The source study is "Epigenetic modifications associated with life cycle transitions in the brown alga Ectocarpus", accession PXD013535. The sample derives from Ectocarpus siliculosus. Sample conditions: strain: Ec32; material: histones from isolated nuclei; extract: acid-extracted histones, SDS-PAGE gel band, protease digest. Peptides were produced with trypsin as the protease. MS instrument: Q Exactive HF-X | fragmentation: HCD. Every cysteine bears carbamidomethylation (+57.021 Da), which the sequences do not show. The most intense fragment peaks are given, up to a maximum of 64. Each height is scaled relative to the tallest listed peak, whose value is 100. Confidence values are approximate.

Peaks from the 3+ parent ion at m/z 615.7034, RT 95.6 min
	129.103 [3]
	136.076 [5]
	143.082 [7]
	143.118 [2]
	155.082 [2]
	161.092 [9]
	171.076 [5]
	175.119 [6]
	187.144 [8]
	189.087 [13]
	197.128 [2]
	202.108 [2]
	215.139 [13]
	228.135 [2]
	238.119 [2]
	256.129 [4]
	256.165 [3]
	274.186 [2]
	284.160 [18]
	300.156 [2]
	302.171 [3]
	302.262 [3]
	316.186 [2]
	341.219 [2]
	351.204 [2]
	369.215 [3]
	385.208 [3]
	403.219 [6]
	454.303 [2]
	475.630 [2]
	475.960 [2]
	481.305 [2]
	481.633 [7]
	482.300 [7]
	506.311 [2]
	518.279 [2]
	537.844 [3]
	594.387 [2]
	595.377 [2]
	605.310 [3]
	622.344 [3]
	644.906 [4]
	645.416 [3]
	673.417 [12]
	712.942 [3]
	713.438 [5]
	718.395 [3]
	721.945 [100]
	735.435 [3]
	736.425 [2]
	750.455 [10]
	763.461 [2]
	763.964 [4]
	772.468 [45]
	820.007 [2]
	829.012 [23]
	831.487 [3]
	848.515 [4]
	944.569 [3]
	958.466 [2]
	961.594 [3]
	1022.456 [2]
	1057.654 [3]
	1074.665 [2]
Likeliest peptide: STITPGTILILLSGRFR, probability 0.99
Chemical formula: C84H145N23O23
Theoretical neutral mass: 1844.0884 Da
Mass error: +0.0 ppm
Intensity explained: 83%
Bond coverage: 12 of 16
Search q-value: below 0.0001
Annotated peaks: 721.95: y(13)++; 772.47: y(14)++; 829.01: y(15)++; 284.16: b(3)-H2O+; 215.14: TI internal; 189.09: b(2)+; 673.42: y(12)++; 161.09: a(2)+; 187.14: TI-CO internal; 482.30: PGTIL internal; 403.22: b(4)+; 175.12: y(1)+; 171.08: b(2)-H2O+; 713.44: y(13)-NH3++; 256.13: TPG internal; 763.96: y(14)-NH3++; 644.91: y(11)++; 848.52: y(7)+; 369.22: ITPG internal; 605.31: y(5)-NH3+; 302.17: b(3)+; 385.21: b(4)-H2O+; 944.57: y(8)-NH3+; 735.44: y(6)+; 831.49: y(7)-NH3+; 537.84: y(9)++; 1057.65: y(9)-NH3+; 712.94: y(13)-H2O++; 961.59: y(8)+; 718.40: y(6)-NH3+; 622.34: y(5)+; 594.39: y(10)++; 820.01: y(15)-H2O++; 1074.67: y(9)+; 595.38: PGTILI internal; 197.13: TI-H2O internal; 763.46: y(14)-H2O++; 481.31: y(8)++; 316.19: TIT internal; 238.12: TPG-H2O internal; 155.08: PG internal; 518.28: y(4)-NH3+